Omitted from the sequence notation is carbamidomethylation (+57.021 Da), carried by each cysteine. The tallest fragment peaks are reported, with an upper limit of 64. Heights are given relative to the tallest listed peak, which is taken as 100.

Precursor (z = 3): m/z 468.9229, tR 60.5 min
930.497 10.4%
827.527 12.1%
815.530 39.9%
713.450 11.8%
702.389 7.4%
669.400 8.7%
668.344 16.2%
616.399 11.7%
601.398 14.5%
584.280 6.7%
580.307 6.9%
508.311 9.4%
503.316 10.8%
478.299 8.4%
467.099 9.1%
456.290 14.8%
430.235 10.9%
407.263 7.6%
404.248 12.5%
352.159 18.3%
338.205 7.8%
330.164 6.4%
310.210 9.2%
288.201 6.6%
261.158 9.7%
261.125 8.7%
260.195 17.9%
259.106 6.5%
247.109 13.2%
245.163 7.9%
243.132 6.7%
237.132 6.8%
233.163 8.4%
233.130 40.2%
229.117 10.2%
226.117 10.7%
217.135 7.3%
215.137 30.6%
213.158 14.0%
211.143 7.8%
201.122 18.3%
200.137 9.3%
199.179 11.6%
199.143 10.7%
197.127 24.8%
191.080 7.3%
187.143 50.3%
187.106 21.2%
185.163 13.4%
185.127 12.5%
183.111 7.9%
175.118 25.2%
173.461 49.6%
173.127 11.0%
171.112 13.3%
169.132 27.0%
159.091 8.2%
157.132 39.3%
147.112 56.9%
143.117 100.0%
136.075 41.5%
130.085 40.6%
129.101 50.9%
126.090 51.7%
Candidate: M(ox)LTLDLSHAFLK
Estimated confidence: 0.99
Close rivals: none in contention
Precursor mass error: -1.0 ppm
Matched intensity: 23%
Bond coverage: 7 of 11
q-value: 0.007
Observed mass: 1403.747 Da
Stretches of unproven order: M1-L2, T3-L4, D5-L6, S7-H8
Labelled peaks:
129.101 y1-H2O+
130.085 y1-NH3+
147.112 y1+
197.127 b2-CH4SO+
233.130 a2+
260.195 y2+
261.125 b2+
407.263 y3+
478.299 y4+
702.389 y6+
930.497 y8+

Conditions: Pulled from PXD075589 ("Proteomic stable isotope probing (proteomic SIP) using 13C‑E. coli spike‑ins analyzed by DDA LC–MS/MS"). Sample details: organism: mouse gut microbiome with Escherichia coli spike-in; material: feces peptides spiked with E. coli peptides; treatment: 13C-labeled E. coli peptide spike-in; dose: 50 atom% 13C. Protease used: trypsin. The spectra come from Orbitrap Fusion, and fragmentation was by HCD.